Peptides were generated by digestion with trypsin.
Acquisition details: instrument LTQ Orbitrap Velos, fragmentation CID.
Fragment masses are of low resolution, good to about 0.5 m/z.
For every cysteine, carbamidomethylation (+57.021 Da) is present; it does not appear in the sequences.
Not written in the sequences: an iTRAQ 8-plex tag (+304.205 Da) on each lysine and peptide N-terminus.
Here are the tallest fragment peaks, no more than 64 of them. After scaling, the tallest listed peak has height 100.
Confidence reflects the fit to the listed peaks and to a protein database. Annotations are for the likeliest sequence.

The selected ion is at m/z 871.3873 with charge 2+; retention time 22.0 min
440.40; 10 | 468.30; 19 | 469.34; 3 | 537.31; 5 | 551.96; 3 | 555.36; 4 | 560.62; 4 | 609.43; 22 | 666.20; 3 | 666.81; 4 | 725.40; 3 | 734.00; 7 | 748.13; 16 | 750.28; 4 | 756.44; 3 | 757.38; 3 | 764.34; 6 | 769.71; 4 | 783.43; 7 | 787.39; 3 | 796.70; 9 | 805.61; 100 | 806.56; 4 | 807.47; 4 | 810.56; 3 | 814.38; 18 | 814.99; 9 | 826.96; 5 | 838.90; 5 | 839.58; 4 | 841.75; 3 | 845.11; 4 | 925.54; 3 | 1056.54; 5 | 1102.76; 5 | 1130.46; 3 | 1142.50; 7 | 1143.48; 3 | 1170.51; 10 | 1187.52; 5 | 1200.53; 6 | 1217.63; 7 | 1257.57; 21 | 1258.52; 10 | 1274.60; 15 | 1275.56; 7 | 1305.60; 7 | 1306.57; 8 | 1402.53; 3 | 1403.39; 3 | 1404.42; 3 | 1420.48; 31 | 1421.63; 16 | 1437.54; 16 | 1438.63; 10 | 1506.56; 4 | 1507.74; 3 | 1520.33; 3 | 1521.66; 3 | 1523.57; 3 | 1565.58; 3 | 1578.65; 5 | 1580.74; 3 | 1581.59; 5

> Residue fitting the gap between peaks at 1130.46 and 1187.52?
The gap is 57.06, which matches glycine (G), residue mass 57.02.

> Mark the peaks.
b11^2 at 805.61 | b8^2 at 609.43 | y11-17 at 1257.57 | b1 at 468.30 | b10^2 at 748.13 | y11 at 1274.60 | y11-17 13C at 1258.52 | a1 at 440.40 | y10-17 at 1170.51 | b8 at 1217.63 | y11 13C at 1275.56 | b5 at 783.43 | b8-17 at 1200.53 | y10 at 1187.52 | b2 at 555.36 | y9 at 1130.46 | b1 13C at 469.34

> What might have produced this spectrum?
YSGGNYRDNYDN
Estimated confidence: 99%

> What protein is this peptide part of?
RNA-binding protein 3 (Rbm3, Q925G0, Rattus norvegicus), residues 144 to 155.

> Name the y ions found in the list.
y9, y10 and y11.

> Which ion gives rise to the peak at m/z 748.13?
It is b10^2 at m/z 748.13: the first 10 residues (YSGGNYRDNY), charge 2+.

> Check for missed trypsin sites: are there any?
Uncut after R7; total 1.